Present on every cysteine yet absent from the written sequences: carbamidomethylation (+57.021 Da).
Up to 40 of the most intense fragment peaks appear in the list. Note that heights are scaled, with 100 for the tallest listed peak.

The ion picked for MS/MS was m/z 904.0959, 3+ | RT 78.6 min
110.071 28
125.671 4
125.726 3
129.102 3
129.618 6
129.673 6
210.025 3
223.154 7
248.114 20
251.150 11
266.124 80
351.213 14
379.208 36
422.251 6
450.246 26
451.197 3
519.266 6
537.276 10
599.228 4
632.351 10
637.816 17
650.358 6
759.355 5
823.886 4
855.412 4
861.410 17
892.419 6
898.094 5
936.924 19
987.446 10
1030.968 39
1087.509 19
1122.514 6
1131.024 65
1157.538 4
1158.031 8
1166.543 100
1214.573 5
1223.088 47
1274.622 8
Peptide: GAHLASISTPEEQDFINNRYREY
ID confidence: high
Formula: C118H176N34O40
Calculated mass: 2709.2783 Da
Precursor mass error: -4.6 ppm
Bonds covered: 11 of 22
Protein: Brevican core protein (BCAN, Q96GW7)
Position in protein: 720-742
Taxon: Homo sapiens
Ions assigned:
immonium H	110.07
int. HL-CO	223.15
b3-H2O+	248.11
int. HL	251.15
b3+	266.12
a4+	351.21
b4+	379.21
a5+	422.25
b5+	450.25
b6-H2O+	519.27
b6+	537.28
int. PEEQD	599.23
b7-H2O+	632.35
y9++	637.82
b7+	650.36
y11++	759.36
y12++	823.89
y21+++	861.41
precursor-H2O+++	898.09
y14++	936.92
y15++	987.45
y16++	1030.97
y17++	1087.51
y18-NH3++	1122.51
y18++	1131.02
y19-H2O++	1157.54
y19-NH3++	1158.03
y19++	1166.54
y20-NH3++	1214.57
y20++	1223.09
y9+	1274.62

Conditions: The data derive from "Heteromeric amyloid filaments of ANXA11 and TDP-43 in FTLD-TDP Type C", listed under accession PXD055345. The sample originates from Homo sapiens. Protein digestion was performed with chymotrypsin. Peptides were fragmented with HCD and the spectra were recorded on Q Exactive Plus.